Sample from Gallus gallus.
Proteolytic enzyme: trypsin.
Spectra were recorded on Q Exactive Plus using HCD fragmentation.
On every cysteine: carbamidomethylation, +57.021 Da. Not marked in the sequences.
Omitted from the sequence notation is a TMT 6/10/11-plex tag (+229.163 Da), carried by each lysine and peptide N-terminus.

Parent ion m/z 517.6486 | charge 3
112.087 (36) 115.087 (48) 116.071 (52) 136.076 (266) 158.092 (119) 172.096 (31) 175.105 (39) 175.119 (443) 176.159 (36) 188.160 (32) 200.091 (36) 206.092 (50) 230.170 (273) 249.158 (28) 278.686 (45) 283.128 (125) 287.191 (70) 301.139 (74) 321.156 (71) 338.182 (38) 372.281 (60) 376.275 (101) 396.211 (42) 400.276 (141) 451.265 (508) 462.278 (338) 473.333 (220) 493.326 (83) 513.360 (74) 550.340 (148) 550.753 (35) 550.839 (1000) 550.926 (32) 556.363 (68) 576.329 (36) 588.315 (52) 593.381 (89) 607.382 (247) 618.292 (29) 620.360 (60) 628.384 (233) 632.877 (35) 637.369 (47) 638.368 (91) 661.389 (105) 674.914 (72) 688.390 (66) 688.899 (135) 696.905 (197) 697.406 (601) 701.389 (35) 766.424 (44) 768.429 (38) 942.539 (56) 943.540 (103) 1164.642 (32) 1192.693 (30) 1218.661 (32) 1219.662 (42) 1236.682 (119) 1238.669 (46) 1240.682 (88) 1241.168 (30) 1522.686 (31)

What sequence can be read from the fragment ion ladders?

The neutral mass calculated from the precursor m/z 517.6486 and charge 3+ is 1549.924 Da.

From a start of water plus a proton (19.018), the y ions read from the C-terminal end:
y1 175.119: +156.101 = R
y2 338.182: +163.063 = Y
y3 451.265: +113.083 = L/I
Last y ion to whole peptide (MH+): 1099.67 = a gap of unknown composition

Beginning at a proton (1.007), read the b ions from the N-terminus:
b1 287.191: +286.184 = G with the terminal +229.16
b2 400.276: +113.085 = L/I
b3 513.360: +113.084 = L/I
b4 628.384: +115.024 = D

Between the cleavages of b 628.384 and y 451.265, by the precursor mass: 472.29 = a gap (could be D + K(+229.16), in either order)

Sequence with mass gaps: GLLD(472.29 Da)LYR. L stands for leucine or isoleucine, which have the same mass.

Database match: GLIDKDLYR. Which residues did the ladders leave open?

K[+229.1629]D accounts for the 472.29 gap (calc. 472.285).
Calculated mass 1549.923 Da; observed 1549.924 Da.

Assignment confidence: almost certain, 99%
Ions assigned: [(175.119, "y1"), (338.182, "y2"), (451.265, "y3"), (462.278, "y5^2+"), (576.329, "y7^2+"), (632.877, "y8^2+"), (287.191, "b1"), (400.276, "b2"), (513.360, "b3"), (628.384, "b4"), (493.326, "b5^2+"), (550.839, "b6^2+"), (607.382, "b7^2+"), (158.092, "y1-NH3"), (321.156, "y2-NH3"), (372.281, "a2"), (588.315, "internal DKD"), (112.087, "immonium R-NH3"), (136.076, "immonium Y"), (230.170, "cleaved tag")]